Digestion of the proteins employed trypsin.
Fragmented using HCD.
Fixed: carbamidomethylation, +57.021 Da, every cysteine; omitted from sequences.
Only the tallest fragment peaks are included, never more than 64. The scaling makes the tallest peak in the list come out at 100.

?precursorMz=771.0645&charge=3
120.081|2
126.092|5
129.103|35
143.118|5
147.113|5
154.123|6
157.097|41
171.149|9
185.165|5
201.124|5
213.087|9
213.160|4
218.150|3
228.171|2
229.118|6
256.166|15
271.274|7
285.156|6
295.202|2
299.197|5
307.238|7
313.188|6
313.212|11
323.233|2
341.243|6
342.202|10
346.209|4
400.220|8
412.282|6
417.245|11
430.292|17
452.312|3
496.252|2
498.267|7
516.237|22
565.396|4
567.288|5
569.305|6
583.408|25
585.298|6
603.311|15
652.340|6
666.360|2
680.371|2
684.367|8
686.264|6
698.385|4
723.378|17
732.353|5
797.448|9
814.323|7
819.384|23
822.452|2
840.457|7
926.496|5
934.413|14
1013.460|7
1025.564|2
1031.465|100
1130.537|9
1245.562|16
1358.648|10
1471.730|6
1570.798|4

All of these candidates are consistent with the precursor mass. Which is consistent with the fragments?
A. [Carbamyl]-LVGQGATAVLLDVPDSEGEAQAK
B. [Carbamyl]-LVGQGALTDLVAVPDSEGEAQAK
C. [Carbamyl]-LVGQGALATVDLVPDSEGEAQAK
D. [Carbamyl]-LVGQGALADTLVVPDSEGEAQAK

A: [Carbamyl]-LVGQGATAVLLDVPDSEGEAQAK. How many b and y ions does each candidate match? 21 for A, 16 for B, 17 for C and 16 for D.

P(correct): 85%
Interpreted peaks: 129.103 -> a1 | 147.113 -> y1 | 157.097 -> b1 | 185.165 -> int VL-28 | 201.124 -> y2-17 | 213.087 -> int PD | 213.160 -> int VL | 218.150 -> y2 | 228.171 -> a2 | 229.118 -> int LD | 256.166 -> b2 | 285.156 -> int VGQ | 313.188 -> b3 | 342.202 -> int LLD | 346.209 -> y3 | 400.220 -> y4-17 | 417.245 -> y4 | 498.267 -> b5 | 516.237 -> y10^2 | 569.305 -> b6 | 585.298 -> y6-18 | 603.311 -> y6 | 652.340 -> b7-18 | 723.378 -> b8-18 | 732.353 -> y7 | 819.384 -> y8 | 822.452 -> b9-18 | 840.457 -> b9 | 934.413 -> y9 | 1013.460 -> y10-18 | 1031.465 -> y10 | 1130.537 -> y11 | 1245.562 -> y12 | 1358.648 -> y13 | 1471.730 -> y14 | 1570.798 -> y15